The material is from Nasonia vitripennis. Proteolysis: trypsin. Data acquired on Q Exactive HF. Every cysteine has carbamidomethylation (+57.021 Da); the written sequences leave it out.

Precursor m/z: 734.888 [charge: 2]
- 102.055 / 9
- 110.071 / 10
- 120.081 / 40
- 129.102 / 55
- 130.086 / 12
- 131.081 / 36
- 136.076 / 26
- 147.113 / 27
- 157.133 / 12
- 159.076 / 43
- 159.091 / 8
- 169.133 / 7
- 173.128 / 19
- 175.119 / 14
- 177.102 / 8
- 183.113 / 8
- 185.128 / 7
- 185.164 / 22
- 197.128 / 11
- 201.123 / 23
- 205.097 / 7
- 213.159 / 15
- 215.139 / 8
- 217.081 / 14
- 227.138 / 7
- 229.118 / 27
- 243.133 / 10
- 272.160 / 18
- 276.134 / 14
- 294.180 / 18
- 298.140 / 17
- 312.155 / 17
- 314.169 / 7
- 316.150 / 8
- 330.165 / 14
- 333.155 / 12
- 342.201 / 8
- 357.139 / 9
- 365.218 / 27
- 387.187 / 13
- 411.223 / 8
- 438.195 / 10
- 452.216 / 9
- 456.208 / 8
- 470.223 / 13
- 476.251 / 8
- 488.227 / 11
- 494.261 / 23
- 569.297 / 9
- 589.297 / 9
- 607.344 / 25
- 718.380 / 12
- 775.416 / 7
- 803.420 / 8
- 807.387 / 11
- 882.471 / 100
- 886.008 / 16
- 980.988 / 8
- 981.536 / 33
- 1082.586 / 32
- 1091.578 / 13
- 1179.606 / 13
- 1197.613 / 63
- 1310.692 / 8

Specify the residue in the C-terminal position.
Lysine, i.e. K.

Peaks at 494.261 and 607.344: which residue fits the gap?
The two peaks differ by 113.083; this matches leucine or isoleucine (L/I), residue mass 113.084.

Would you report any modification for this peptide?
The answer is no.

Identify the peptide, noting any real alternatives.
SAIDTVFQLEAFK
Conf.: very high, 99%

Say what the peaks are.
102.055 Imm-E | 120.081 Imm-F | 129.102 y1-H2O | 130.086 y1-NH3 | 131.081 a2 | 147.113 y1 | 157.133 internal AI-CO | 159.076 b2 | 173.128 internal TV-CO | 183.113 internal TV-H2O | 185.128 internal AI | 201.123 internal TV | 215.139 internal LE-CO | 217.081 internal DT | 229.118 internal ID | 243.133 internal LE | 272.160 b3 | 276.134 internal FQ | 294.180 y2 | 298.140 internal DTV-H2O | 312.155 internal IDT-H2O | 314.169 internal LEA | 316.150 internal DTV | 330.165 internal IDT | 365.218 y3 | 387.187 b4 | 470.223 b5-H2O | 476.251 y4-H2O | 494.261 y4 | 569.297 b6-H2O | 607.344 y5 | 718.380 y6-NH3 | 882.471 y7 | 981.536 y8 | 1082.586 y9 | 1179.606 y10-H2O | 1197.613 y10 | 1310.692 y11